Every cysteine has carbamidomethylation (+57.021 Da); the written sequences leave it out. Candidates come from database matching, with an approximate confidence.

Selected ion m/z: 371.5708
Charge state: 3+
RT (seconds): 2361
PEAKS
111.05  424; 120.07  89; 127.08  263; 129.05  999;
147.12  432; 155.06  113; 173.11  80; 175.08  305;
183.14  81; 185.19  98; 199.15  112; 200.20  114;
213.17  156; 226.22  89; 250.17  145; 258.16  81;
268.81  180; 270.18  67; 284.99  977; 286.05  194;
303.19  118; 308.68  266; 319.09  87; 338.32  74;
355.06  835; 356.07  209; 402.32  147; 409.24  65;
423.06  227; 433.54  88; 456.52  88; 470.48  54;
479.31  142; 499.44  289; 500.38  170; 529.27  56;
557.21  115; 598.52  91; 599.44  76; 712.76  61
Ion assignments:
y4: 499.44
y4++: 250.17
y5 +V: 598.52
b4++: 258.16
a1: 147.12
y1 or b1: 175.08
y2 or b2: 303.19
y3 or b3: 402.32
Assignment: [Carbamyl]-MKVLVPVKR
Probability correct: 0.80
Other possibilities: something else (0.20)

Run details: Organism of origin: Methylorubrum extorquens PA1. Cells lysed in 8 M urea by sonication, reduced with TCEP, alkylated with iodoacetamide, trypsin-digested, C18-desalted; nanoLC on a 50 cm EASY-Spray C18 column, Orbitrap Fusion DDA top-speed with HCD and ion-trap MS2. Sample details: strain: PA1; material: bacterial cells. Proteolysis: trypsin. Acquired on Orbitrap Fusion with HCD. Fragment tolerance: 0.5 m/z.